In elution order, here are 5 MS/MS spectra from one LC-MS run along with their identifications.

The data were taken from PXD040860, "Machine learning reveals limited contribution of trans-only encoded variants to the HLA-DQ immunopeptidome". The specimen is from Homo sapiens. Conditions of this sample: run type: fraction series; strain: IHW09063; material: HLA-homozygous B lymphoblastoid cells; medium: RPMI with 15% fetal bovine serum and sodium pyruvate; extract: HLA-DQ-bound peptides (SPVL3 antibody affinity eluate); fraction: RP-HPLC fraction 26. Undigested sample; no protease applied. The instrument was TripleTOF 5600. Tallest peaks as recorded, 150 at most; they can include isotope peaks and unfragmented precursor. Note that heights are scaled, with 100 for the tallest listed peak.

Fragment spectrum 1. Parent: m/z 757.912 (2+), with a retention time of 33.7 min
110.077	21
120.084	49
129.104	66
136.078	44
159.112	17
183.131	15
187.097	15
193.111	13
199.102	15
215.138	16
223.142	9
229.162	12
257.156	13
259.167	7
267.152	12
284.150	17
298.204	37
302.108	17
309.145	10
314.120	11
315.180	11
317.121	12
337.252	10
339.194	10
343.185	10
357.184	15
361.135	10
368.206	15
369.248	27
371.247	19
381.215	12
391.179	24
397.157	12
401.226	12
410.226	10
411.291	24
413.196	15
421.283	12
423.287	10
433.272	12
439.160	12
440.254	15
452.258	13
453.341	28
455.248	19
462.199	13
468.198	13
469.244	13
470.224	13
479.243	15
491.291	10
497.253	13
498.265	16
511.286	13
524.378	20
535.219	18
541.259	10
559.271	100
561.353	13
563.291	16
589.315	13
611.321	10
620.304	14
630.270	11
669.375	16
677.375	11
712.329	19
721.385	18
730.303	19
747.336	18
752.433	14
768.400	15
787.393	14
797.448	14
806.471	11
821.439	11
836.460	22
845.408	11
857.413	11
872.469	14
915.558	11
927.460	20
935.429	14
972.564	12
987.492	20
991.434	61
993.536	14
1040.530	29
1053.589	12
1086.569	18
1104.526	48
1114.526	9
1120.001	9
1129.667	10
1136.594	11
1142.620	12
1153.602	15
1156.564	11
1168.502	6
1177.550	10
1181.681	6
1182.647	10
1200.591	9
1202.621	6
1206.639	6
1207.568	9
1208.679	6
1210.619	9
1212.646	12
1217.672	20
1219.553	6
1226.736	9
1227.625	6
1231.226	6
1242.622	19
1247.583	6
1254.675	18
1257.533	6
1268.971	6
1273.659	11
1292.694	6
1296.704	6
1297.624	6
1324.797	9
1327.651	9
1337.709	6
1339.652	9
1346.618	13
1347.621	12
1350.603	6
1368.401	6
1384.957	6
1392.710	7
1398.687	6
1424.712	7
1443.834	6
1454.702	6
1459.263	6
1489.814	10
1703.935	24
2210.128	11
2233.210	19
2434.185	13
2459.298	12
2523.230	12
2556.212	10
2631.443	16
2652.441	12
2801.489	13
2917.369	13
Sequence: LAILLGM[+15.9949]LDPAEKD
Probability correct: 90%
Mods: oxidation on M7
Precursor neutral mass: 1513.809 Da
Interpreted peaks:
- 391.179: y3
- 411.291: b4
- 524.378: b5
- 541.259: y5-H2O
- 559.271: y5
- 787.393: y7
- 991.434: y9
- 1053.589: b10
- 1104.526: y10
- 1153.602: y11-CH4SO
- 1200.591: y11-NH3

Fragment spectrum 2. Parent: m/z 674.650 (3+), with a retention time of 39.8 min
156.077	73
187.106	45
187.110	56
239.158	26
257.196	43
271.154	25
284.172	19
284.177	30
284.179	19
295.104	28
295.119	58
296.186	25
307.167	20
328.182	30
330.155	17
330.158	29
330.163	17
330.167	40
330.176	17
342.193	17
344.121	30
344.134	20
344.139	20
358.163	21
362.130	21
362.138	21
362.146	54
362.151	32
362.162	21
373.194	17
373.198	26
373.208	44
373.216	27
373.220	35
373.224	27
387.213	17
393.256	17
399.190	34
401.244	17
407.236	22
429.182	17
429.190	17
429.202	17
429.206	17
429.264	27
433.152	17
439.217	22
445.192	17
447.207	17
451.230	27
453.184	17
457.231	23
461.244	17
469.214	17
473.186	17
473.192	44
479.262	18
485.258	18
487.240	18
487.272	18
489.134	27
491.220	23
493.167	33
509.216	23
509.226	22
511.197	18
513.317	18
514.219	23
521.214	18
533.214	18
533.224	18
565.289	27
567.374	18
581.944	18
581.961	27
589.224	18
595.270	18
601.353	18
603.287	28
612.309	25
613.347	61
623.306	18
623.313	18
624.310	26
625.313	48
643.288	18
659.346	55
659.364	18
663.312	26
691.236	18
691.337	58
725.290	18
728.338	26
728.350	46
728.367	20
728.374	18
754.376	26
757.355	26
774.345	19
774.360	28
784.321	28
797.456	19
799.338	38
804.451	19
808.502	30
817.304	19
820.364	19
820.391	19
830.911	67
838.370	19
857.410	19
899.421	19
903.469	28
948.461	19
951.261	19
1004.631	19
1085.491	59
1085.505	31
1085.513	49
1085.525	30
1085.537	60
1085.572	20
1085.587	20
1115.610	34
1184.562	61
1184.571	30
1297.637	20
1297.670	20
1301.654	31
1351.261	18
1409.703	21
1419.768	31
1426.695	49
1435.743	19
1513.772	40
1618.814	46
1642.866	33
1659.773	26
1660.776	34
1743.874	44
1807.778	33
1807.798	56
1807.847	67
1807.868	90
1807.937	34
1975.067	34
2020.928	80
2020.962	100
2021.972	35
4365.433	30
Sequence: DVM[+15.9949]FSELVDELDLTDKH
Probability correct: 99%
Mods: oxidation on M3
Precursor neutral mass: 2020.928 Da
Interpreted peaks:
- 156.077: y1
- 187.106: a2
- 284.172: y2
- 307.167: y5++
- 344.121: b3-H2O
- 362.138: b3
- 509.216: b4
- 603.287: y15+++
- 725.290: b6
- 728.350: y6
- 820.364: b7-H2O
- 830.911: y14++
- 838.370: b7
- 1085.513: y9
- 1184.571: y10
- 1297.670: y11
- 1409.703: y12-NH3
- 1426.695: y12
- 1660.776: y14
- 1807.847: y15

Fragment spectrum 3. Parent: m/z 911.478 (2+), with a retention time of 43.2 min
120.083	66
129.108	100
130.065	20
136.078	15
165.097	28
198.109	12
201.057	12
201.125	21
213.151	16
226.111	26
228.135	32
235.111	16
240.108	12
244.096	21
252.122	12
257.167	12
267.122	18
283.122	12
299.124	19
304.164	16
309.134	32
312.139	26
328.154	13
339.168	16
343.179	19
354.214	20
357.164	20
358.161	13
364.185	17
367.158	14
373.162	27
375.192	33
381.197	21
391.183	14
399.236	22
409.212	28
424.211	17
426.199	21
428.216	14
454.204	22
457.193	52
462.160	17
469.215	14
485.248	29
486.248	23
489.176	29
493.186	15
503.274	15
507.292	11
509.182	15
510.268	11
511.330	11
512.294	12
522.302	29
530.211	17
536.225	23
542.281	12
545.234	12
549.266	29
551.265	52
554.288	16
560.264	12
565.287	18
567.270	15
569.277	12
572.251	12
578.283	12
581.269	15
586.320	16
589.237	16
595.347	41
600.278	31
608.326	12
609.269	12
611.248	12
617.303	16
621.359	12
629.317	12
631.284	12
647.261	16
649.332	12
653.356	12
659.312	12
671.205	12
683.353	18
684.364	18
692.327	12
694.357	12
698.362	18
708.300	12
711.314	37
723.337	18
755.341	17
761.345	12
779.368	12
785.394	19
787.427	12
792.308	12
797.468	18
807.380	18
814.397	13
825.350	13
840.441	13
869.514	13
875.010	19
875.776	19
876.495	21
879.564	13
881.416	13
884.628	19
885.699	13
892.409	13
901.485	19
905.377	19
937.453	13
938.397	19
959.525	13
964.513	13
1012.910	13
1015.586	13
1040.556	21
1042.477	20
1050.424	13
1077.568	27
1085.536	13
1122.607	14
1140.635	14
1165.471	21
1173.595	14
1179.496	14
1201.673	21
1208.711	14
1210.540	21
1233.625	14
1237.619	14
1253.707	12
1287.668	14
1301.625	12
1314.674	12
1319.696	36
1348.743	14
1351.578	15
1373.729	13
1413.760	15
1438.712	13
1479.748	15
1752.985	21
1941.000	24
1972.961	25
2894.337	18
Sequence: FQNLNGALDEVVLKFD
Probability correct: 90%
Mods: none
Precursor neutral mass: 1820.941 Da
Interpreted peaks:
- 120.083: immonium F
- 409.212: y3
- 485.248: b4-H2O
- 503.274: b4
- 522.302: y4
- 600.278: b5-NH3
- 617.303: b5
- 621.359: y5
- 840.441: b8-H2O
- 964.513: y8
- 1077.568: y9
- 1319.696: y12
- 1413.760: b13

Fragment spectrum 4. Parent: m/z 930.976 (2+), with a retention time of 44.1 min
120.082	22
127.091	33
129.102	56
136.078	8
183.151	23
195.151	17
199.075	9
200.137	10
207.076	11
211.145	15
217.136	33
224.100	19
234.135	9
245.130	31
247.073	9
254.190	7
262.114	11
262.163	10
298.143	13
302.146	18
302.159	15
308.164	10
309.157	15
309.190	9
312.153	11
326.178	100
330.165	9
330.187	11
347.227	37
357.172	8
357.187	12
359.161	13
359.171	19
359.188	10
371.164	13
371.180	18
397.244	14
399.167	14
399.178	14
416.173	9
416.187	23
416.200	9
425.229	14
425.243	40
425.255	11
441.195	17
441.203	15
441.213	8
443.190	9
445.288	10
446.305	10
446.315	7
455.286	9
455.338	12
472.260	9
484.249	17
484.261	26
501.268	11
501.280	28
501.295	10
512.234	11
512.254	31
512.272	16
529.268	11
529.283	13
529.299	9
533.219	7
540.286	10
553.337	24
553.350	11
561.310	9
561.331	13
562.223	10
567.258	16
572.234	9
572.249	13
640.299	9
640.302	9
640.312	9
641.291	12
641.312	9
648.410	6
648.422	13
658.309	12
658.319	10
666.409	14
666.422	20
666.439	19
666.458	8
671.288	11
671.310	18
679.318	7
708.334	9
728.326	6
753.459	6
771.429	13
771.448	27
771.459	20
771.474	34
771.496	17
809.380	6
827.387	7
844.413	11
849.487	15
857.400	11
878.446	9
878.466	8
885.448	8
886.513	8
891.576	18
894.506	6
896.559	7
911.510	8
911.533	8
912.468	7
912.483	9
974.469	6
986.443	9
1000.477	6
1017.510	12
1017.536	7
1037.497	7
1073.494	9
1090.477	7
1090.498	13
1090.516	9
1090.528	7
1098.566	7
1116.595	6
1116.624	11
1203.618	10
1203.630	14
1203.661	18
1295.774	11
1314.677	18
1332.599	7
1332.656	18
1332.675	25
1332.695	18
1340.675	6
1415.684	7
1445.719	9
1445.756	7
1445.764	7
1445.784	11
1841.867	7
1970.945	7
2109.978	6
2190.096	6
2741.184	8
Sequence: GPFNIESVMDPIDVKIS
Probability correct: 99%
Mods: none
Precursor neutral mass: 1859.937 Da
Interpreted peaks:
- 120.082: immonium F
- 302.146: b3
- 312.153: internal IES-H2O
- 330.165: internal IES
- 347.227: y3
- 359.171: internal PFN
- 399.167: b4-NH3
- 416.187: b4
- 441.195: internal DPID
- 446.305: y4
- 501.280: a5
- 512.254: b5-NH3
- 529.283: b5
- 553.337: internal PIDVK
- 561.331: y5
- 640.312: b6-H2O
- 641.291: b6-NH3
- 658.319: b6
- 666.422: internal PIDVKI
- 728.326: b7-NH3
- 753.459: y7-H2O
- 771.459: y7
- 827.387: b8-NH3
- 844.413: b8
- 878.446: b16++
- 1017.510: y9
- 1090.498: b10
- 1098.566: y10-H2O
- 1116.595: y10
- 1203.630: y11
- 1314.677: y12-H2O
- 1332.675: y12
- 1445.784: y13

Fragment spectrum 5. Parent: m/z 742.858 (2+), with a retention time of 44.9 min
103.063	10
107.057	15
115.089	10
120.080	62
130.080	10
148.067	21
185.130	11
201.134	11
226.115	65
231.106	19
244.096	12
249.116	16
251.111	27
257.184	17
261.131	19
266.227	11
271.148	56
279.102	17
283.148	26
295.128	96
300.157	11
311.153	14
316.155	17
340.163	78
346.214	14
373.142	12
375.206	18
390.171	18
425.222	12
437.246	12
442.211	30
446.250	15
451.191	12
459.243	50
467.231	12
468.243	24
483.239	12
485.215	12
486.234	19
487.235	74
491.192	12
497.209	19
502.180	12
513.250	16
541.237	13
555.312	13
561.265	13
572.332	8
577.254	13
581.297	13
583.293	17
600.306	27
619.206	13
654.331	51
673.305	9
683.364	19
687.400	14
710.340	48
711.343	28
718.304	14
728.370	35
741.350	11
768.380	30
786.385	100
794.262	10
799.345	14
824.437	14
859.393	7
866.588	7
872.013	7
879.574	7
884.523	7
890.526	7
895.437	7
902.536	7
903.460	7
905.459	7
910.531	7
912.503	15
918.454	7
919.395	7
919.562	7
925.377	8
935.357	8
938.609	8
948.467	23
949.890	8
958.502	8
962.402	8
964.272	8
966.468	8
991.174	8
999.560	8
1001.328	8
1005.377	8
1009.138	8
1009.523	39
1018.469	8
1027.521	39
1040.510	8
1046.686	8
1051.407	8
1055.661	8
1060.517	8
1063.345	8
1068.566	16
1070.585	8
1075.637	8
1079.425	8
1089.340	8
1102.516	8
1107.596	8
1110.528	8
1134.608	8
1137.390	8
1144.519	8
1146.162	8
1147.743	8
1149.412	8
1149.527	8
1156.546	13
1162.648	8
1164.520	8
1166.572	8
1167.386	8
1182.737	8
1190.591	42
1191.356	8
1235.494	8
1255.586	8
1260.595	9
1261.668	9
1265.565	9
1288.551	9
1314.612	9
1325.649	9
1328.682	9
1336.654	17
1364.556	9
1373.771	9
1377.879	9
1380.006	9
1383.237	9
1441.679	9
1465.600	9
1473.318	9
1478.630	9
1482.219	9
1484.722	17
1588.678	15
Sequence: QIPQNFIADYFE
Probability correct: 90%
Mods: none
Precursor neutral mass: 1483.701 Da
Interpreted peaks:
- 120.080: immonium F
- 295.128: y2
- 581.297: b5
- 728.370: b6
- 824.437: b7-NH3
- 912.503: b8
- 1009.523: b9-H2O
- 1018.469: y8
- 1027.521: b9
- 1190.591: b10